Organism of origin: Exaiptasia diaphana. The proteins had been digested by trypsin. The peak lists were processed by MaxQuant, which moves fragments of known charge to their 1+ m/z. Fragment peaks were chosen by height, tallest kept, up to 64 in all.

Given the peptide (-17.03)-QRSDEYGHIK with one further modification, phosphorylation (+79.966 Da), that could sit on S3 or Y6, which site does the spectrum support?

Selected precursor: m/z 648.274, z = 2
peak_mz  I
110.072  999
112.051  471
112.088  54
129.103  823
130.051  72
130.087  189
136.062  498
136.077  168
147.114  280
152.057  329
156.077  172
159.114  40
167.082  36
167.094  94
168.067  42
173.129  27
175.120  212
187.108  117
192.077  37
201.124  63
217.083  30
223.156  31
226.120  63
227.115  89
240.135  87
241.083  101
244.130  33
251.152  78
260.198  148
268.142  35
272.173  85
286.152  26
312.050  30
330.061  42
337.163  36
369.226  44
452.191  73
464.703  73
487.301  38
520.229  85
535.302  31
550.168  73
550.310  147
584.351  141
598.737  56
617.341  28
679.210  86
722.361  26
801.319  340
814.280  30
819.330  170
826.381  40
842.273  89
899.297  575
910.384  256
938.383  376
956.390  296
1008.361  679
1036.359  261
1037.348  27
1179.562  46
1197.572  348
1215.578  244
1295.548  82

For b4 at 550.168, y5 at 617.341 and b5 at 679.210, S3 gives a match and placement on Y6 gives none. Answer: S3 ((-17.03)-QRS(+79.97)DEYGHIK).

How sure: 99%
Labelled peaks:
110.072,imm. H
129.103,y1-H2O
1008.361,a8
899.297,b7
938.383,b8-H3PO4
801.319,b7-H3PO4
147.114,y1
1036.359,b8
130.087,y1-NH3
136.077,imm. Y
260.198,y2
842.273,b6
679.210,b5
1295.548,p
550.168,b4
452.191,b4-H3PO4
112.088,imm. R-NH3
337.163,b3-H3PO4
268.142,b2
814.280,a6
617.341,y5